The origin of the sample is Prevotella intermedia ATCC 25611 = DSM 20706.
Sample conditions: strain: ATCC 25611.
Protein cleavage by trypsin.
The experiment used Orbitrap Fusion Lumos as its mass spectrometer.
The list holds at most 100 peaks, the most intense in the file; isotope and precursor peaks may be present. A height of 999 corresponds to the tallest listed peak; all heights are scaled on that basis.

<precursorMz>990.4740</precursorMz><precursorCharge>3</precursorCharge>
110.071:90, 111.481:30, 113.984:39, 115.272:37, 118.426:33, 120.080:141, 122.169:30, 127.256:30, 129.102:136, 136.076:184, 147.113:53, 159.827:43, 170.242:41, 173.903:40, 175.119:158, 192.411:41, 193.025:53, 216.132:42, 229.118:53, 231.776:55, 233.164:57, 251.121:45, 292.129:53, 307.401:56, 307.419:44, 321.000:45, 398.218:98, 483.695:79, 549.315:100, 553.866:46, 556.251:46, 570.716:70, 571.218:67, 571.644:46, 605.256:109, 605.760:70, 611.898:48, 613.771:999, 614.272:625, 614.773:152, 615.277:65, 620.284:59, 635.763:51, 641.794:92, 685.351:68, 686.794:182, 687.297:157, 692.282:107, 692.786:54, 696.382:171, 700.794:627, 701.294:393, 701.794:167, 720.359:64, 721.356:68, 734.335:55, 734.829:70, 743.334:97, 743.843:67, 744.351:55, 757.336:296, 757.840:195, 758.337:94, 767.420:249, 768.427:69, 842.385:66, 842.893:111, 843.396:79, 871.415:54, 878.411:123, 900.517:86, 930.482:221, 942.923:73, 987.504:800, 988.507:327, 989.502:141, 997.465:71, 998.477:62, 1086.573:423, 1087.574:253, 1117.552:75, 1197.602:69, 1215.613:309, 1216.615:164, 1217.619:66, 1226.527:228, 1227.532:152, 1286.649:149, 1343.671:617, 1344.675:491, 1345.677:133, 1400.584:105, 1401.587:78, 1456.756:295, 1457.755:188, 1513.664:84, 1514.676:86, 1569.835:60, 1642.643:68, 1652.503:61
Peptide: no confident match
Precursor neutral mass: 2968.400 Da